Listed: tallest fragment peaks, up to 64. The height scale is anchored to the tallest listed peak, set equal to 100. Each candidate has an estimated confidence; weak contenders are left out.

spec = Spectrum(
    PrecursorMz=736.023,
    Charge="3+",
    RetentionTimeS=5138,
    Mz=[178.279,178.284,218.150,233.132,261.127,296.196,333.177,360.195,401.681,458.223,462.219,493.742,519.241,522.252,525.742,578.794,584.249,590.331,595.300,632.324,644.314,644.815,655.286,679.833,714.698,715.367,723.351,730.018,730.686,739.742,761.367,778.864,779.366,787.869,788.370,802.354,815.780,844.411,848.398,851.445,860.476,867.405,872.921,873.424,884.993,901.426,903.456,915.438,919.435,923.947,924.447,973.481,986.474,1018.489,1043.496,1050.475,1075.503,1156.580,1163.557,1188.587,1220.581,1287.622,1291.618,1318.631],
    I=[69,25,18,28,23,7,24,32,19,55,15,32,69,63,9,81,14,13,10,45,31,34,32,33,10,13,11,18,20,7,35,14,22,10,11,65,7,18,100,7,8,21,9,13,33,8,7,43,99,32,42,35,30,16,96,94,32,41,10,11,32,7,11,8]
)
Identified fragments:
y2 +AK: 218.15
y3 +D: 333.18
y4 +E: 462.22
y5 +G: 519.24
y6 +L: 632.32
y7 +E: 761.37
y8 +S: 848.40
y9 +A: 919.44
y10 +M: 1050.48
y10²⁺: 525.74
y11 +L: 1163.56
y12 +G: 1220.58
y13 +A: 1291.62
b5: 584.25
b6 +A: 655.29
b7 +F: 802.35
b7²⁺: 401.68
b8 +L: 915.44
b8²⁺: 458.22
b9 +A: 986.47
b9²⁺: 493.74
b10 +G: 1043.50
b10²⁺: 522.25
b11 +L: 1156.58
b11²⁺: 578.79
b12 +M: 1287.62
b12²⁺: 644.31
b13²⁺ +A: 679.83
b14²⁺ +S: 723.35
b15²⁺ +E: 787.87
b16²⁺ +L: 844.41
b17²⁺ +G: 872.92
y9-H2O: 901.43
b15-H2O²⁺: 778.86
p-H2O³⁺: 730.02
b12²⁺ isotope: 644.82
b15-H2O²⁺ isotope: 779.37
b15²⁺ isotope: 788.37
b17²⁺ isotope: 873.42
Suggested sequence: HSMEVAFLAGLMASELGEDAK - high, 99%
Elemental formula: C95H152N24O32S2; Intensity explained: 73%; Backbone bonds with an ion: 15 of 20; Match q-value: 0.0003; From protein: Ribonuclease Y (rny, O31774); Organism: Bacillus subtilis; Order not fixed by the main ion series: H1-V5, A20-K21

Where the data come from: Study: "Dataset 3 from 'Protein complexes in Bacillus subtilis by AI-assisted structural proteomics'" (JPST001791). The sample analysed here came from Bacillus subtilis subsp. subtilis str. 168. In-cell crosslinking mass spectrometry with the cleavable crosslinker DSSO was used to map protein-protein interactions in Bacillus subtilis. For this dataset the soluble proteome of crosslinked cells was separated by protein size exclusion chromatography into pools, each digested, with crosslinked peptides enriched and fractionated by cation exchange and peptide size exclusion chromatography before LC-MS; results were used to validate AlphaFold-Multimer models. Conditions of this sample: strain: 168; material: cells, soluble proteome; treatment: in-cell crosslinking with DSSO; extract: crosslinked peptides enriched by cation exchange and size exclusion chromatography. Proteins were subjected to digestion with trypsin. The experiment used Orbitrap Fusion Lumos as its mass spectrometer.